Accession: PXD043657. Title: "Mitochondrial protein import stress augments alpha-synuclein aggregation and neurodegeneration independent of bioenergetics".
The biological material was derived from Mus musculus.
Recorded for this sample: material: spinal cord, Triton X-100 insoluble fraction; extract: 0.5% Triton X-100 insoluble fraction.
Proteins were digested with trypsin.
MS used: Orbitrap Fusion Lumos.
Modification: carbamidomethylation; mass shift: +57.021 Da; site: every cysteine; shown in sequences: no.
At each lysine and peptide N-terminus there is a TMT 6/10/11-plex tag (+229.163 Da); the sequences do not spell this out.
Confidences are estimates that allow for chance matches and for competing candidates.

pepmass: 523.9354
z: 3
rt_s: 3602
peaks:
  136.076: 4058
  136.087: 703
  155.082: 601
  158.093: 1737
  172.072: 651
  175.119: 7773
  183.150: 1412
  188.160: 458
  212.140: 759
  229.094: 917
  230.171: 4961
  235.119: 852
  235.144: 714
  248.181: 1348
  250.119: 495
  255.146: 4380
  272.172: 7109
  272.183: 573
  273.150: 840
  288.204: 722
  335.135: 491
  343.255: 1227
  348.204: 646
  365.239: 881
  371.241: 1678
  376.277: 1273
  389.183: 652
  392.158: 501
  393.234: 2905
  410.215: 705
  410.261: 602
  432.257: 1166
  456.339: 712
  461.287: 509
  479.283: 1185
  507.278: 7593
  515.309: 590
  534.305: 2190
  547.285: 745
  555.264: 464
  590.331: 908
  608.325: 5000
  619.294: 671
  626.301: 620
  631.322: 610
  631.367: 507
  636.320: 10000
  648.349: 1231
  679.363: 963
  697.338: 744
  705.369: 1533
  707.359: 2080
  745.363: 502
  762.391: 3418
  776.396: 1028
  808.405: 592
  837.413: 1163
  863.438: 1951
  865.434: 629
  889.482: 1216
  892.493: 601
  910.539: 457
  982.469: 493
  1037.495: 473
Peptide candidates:
#1 YNEATGGNYVPR | very high, 99%
PTMs: only the fixed ones; Chemical formula: C66[13C]4H105N18[15N]O22; Precursor mass error: +3.7 ppm; Share of listed intensity explained: 74%; Cleavages seen: 11 of 11; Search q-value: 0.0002; Organism: Mus musculus; Observed mass: 1568.784 Da; Order not fixed by the main ion series: none
Fragment assignments:
- 136.076: immonium Y
- 158.093: y1-NH3
- 172.072: internal GN
- 175.119: y1
- 229.094: internal GGN
- 230.171: tag ion
- 255.146: y2-NH3
- 272.172: y2
- 335.135: internal GNY
- 365.239: a1
- 371.241: y3
- 392.158: internal GGNY
- 393.234: b1
- 479.283: a2
- 507.278: b2
- 534.305: y4
- 608.325: a3
- 619.294: b3-NH3
- 631.322: y5-NH3
- 636.320: b3
- 648.349: y5
- 679.363: a4
- 705.369: y6
- 707.359: b4
- 745.363: y7-NH3
- 762.391: y7
- 808.405: b5
- 863.438: y8
- 865.434: b6